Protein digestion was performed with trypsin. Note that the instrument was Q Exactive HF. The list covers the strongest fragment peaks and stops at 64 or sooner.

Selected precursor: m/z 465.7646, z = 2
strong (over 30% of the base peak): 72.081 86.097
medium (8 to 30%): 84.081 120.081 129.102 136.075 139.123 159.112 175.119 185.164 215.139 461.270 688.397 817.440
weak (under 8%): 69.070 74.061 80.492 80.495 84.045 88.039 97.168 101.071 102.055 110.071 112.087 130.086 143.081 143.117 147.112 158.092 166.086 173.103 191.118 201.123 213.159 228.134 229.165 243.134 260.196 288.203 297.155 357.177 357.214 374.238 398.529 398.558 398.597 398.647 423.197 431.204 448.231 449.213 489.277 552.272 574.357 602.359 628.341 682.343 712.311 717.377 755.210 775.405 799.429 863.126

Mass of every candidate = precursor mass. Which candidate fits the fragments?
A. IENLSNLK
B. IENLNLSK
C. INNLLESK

It is A, IENLSNLK. Looking at matched b and y ions, we get 9 for A, 7 for B and 3 for C.

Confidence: almost certain, 99%
What each peak is: Imm-L/I = 86.097; a2 = 215.139; y6 = 688.397; y4 = 461.270; y1-18 = 129.102; Imm-K-17 = 84.081; y7 = 817.440; Imm-E = 102.055; y1 = 147.112; b2 = 243.134; y2 = 260.196; int(NL) = 228.134; y5 = 574.357; Imm-E-18 = 84.045; y1-17 = 130.086; y3 = 374.238; y3-17 = 357.214; y7-18 = 799.429; b3 = 357.177; int(LS) = 201.123